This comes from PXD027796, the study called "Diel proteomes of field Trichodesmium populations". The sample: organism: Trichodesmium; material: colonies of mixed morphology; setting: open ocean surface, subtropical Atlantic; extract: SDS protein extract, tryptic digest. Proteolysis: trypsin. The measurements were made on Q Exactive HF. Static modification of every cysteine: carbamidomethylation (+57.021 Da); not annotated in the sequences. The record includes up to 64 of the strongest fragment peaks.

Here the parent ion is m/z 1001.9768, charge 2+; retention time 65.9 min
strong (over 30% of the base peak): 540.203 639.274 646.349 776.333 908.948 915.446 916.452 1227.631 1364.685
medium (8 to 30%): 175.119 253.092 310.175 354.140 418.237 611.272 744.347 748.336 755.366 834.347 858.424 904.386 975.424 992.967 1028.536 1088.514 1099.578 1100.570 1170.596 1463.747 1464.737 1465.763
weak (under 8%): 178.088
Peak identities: 175.119 y1, 418.237 y4, 646.349 y6, 858.424 y8, 915.446 y9, 1028.536 y10, 1099.578 y11, 1170.596 y12, 1227.631 y13, 1364.685 y14, 1463.747 y15, 908.948 y18++, 540.203 b5, 639.274 b6, 776.333 b7, 904.386 b9, 975.424 b10, 1088.514 b11, 744.347 y7-NH3, 611.272 a6, 748.336 a7, 992.967 prec-H2O++, 253.092 internal HD, 354.140 internal DTH, 916.452 y9 isotope, 1464.737 y15 isotope
Candidate sequences:
* ADTHDVHGAALGPDEVAATR	0.99
Formula: C83H131N27O31; Theoretical neutral mass: 2001.9504 Da; Bond coverage: 12 of 19; Order taken from the database: A1-D2, T3-D5, P13-D14, E15-V16, A17-T19